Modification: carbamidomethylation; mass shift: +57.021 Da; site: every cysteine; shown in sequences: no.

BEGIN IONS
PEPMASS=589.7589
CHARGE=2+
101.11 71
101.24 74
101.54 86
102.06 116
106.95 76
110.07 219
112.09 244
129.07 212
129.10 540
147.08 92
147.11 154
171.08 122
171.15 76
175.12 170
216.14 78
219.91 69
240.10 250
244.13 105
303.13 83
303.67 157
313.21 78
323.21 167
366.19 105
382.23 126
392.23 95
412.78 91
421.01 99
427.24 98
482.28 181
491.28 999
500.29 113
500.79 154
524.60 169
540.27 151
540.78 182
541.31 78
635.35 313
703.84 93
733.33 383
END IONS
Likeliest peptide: unassigned
Neutral mass: 1177.503 Da

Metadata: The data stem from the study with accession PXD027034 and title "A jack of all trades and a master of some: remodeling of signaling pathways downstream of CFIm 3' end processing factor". The sample material stems from Homo sapiens. Sample details: material: cultured cells (cell line). Note that the instrument was Q Exactive HF.